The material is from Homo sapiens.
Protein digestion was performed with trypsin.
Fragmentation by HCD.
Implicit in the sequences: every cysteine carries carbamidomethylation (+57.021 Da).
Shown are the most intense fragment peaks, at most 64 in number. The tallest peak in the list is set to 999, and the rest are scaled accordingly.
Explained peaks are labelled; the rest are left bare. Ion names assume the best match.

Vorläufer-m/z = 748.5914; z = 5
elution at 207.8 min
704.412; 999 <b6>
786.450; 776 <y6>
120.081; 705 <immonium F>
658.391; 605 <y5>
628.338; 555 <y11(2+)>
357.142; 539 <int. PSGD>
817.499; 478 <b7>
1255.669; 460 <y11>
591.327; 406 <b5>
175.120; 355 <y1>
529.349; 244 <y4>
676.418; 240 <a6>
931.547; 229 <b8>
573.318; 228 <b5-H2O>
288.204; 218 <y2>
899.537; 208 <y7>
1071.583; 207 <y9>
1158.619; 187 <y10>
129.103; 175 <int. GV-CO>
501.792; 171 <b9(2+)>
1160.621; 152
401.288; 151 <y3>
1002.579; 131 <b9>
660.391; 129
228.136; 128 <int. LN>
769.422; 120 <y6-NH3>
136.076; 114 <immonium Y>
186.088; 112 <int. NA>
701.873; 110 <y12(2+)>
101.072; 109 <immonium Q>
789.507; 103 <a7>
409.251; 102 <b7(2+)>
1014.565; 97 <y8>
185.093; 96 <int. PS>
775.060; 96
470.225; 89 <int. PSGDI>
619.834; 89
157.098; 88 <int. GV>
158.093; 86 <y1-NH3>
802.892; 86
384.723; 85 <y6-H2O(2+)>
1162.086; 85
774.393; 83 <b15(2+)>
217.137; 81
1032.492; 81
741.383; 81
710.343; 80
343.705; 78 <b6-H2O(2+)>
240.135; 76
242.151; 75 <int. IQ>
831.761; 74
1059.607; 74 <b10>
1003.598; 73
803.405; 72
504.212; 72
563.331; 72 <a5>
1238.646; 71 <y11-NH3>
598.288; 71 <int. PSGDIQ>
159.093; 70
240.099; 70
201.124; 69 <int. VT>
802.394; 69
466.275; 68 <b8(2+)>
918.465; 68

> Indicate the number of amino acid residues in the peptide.
34 residues long.

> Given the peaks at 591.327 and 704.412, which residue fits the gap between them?
Between the peaks lies a gap of 113.085, matching leucine or isoleucine (L/I), for which the residue mass is 113.084.

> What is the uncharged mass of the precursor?
Multiplying (m/z − 1.00728) by 5 gives a neutral mass of 3737.921 Da.

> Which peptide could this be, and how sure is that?
RVYATILNAGTNTDGFKEQGVTFPSGDIQEQLIR
P(correct): 99%
Close rivals: nothing close

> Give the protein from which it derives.
Fatty acid synthase (FASN, P49327), residues 241 to 274.

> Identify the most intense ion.
m/z 704.412 is labelled b6, which refers to the first 6 residues (RVYATI), charge 1+.

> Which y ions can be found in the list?
y1, y2, y3, y4, y5, y6, y7, y8, y9, y10, y11 and y12.